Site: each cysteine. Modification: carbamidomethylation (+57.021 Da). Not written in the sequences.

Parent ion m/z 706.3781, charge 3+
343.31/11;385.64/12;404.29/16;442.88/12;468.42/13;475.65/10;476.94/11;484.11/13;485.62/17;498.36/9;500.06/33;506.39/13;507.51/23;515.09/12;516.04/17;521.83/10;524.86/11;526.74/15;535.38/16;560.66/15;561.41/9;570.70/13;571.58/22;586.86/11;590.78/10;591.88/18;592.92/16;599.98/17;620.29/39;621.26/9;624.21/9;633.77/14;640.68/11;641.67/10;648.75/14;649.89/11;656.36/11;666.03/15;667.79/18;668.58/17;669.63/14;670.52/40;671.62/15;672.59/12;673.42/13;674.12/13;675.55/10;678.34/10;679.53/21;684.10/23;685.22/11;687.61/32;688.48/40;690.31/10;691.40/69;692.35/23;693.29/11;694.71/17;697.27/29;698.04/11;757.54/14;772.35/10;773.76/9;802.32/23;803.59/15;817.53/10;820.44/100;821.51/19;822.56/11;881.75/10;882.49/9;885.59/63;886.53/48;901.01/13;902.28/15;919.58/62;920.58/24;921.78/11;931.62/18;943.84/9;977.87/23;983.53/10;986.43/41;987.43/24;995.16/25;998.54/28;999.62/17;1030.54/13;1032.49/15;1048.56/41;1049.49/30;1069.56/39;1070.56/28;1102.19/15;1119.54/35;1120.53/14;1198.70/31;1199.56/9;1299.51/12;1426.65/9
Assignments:
| m/z | ion |
|---|---|
| 404.29 | y3 |
| 620.29 | y5 |
| 691.40 | y6 |
| 820.44 | y7 |
| 919.58 | y8 |
| 1048.56 | y9 |
| 524.86 | y9^2+ |
| 1119.54 | y10 |
| 560.66 | y10^2+ |
| 817.53 | y15^2+ |
| 931.62 | y17^2+ |
| 670.52 | b6 |
| 757.54 | b7 |
| 885.59 | b8 |
| 998.54 | b9 |
| 500.06 | b9^2+ |
| 1069.56 | b10 |
| 535.38 | b10^2+ |
| 1198.70 | b11 |
| 599.98 | b11^2+ |
| 1426.65 | b13 |
| 986.43 | b18^2+ |
| 673.42 | y6-H2O or y18^3+ |
| 621.26 | y5 isotope |
| 671.62 | b6 isotope |
| 692.35 | y6 isotope |
| 821.51 | y7 isotope |
| 920.58 | y8 isotope |
| 999.62 | b9 isotope |
| 1049.49 | y9 isotope |
| 1070.56 | b10 isotope |
| 1120.53 | y10 isotope |
| 1199.56 | b11 isotope |
Hits: {"VRVESVSQLAEVEASEKEK": "high"}
Modifications: none
Monoisotopic mass: 2116.1012 Da
Precursor error: +5.3 ppm
Cleavages seen: 13 of 18
Taxon: Trypanosoma brucei

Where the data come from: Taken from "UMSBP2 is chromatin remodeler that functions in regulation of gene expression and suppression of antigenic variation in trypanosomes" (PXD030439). The sample was obtained from Trypanosoma brucei. Conditions of this sample: material: cell lysate; treatment: affinity pull-down with TbUMSBP2 bait; extract: high-salt eluate, SDS-PAGE gel band, tryptic digest. Protease: trypsin. Recorded with CID fragmentation (instrument: LTQ Orbitrap). MS2 resolution: low (0.5 m/z tolerance).